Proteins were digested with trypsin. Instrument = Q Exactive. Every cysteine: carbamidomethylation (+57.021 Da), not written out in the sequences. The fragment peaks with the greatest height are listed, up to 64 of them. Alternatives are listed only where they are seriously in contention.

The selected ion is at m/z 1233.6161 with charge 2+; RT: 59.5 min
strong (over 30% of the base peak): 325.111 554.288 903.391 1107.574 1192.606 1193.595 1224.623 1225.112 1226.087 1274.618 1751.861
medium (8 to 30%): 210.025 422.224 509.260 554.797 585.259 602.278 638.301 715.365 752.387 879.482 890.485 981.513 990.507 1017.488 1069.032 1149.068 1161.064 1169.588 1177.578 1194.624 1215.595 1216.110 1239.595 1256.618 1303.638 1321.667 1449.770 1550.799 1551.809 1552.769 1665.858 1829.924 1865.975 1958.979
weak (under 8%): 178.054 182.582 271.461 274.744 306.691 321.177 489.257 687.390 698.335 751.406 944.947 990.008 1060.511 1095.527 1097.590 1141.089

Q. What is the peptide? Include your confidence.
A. IGSTENISNTKEPSEKLESTSSK
ID confidence: secure, 99%

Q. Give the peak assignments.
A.
- parent-NH3(2+), 1225.112
- y11, 1192.606
- parent-H2O(2+), 1224.623
- b12, 1274.618
- y16, 1751.861
- y5, 509.260
- y9-H2O, 990.507
- y6, 638.301
- y12, 1321.667
- b7, 715.365
- y13, 1449.770
- b6, 602.278
- y8, 879.482
- b12-H2O, 1256.618
- y14+i, 1551.809
- y14, 1550.799
- y12-H2O, 1303.638
- b10, 1017.488
- y4, 422.224
- b6-NH3, 585.259
- y3, 321.177
- y18(2+), 990.008
- b7-NH3, 698.335

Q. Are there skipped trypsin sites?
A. Cleavage did not occur after K11 and K16; the total is 2.

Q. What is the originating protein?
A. E3 ubiquitin-protein ligase RBBP6 (RBBP6, Q7Z6E9, Homo sapiens), residues 1219 to 1241.